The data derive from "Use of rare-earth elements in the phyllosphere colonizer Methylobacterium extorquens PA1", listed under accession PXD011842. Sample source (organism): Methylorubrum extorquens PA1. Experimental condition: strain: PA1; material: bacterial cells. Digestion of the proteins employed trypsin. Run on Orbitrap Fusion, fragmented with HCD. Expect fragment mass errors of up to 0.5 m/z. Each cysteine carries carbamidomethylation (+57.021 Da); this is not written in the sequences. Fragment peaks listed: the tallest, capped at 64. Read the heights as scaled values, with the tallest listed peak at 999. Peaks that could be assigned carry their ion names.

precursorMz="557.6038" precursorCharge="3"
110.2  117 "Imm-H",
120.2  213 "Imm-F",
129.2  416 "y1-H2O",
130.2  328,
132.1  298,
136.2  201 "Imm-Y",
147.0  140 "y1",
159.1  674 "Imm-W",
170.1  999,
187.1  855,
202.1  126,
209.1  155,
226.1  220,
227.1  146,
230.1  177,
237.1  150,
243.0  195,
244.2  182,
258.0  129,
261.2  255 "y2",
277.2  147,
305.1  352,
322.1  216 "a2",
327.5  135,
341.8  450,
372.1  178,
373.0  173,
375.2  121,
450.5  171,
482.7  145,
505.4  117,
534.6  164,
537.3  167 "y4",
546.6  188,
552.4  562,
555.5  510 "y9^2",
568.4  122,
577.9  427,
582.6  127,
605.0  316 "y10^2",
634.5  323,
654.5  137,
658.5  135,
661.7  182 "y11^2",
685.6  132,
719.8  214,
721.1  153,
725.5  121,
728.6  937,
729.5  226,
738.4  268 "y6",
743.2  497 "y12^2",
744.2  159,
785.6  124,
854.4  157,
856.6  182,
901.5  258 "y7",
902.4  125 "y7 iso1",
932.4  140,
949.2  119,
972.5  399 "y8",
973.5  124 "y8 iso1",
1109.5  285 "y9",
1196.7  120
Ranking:
  WYIVHAYSNFENK [near certain]
Theoretical neutral mass: 1669.7889 Da | Backbone bonds with an ion: 10 of 12 | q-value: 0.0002 | Species: Methylorubrum extorquens